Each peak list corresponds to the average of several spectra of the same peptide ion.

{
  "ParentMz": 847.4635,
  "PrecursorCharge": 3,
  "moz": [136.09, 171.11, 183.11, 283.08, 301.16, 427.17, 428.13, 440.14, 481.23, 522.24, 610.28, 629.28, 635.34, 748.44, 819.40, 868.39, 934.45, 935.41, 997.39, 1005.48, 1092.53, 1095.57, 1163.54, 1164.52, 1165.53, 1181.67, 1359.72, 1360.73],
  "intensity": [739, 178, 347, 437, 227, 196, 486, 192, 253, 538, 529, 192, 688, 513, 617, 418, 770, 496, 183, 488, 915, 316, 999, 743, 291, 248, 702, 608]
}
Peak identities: 522.24 (y4), 635.34 (y5), 748.44 (y6), 819.40 (y7), 934.45 (y8), 1005.48 (y9), 1092.53 (y10), 1163.54 (y11), 1359.72 (y13), 301.16 (b4), 1181.67 (b12), 283.08 (b4-H2O), 481.23 (b6-H2O), 610.28 (b7-H2O), 935.41 (y8 isotope), 1164.52 (y11 isotope), 1360.73 (y13 isotope)
Best match: AGATVVEVPLPFPVASADAIIAEFR - 90%
PTMs: none; Molecular formula: C118H186N28O34; Calculated mass: 2539.3686 Da; Bond coverage: 10 of 24; Residues whose order the peaks leave open: A1-T4, V5-F12, P13-V14, A22-R25

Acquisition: Organism(s): Zea mays. The technique used to fragment the peptides was HCD. Low-resolution MS/MS; allow 0.5 m/z on fragment masses.